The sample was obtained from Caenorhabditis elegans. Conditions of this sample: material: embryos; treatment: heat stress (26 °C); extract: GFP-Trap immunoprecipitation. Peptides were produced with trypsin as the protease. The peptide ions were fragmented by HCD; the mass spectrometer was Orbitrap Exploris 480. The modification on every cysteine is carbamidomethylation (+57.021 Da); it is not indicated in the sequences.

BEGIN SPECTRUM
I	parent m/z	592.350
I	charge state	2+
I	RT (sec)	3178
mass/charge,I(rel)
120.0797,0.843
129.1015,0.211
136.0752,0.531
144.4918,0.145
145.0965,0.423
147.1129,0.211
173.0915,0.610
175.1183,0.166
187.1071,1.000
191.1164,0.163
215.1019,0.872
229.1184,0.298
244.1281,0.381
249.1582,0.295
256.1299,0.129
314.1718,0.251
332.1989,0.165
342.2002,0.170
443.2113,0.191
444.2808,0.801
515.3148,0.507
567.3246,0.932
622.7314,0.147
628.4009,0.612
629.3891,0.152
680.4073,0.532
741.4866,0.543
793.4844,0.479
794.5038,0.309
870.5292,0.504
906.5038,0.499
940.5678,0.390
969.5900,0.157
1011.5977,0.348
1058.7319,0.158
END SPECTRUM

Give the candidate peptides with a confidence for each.
DVVEILAPLSK
Match confidence: 99%

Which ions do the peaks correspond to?
129.1015 [y1-H2O], 147.1129 [y1], 187.1071 [a2], 215.1019 [b2], 229.1184 [VE internal], 249.1582 [y5-H2O^2], 314.1718 [b3], 342.2002 [VEI internal], 443.2113 [b4], 444.2808 [y4], 515.3148 [y5], 628.4009 [y6], 741.4866 [y7], 870.5292 [y8], 969.5900 [y9]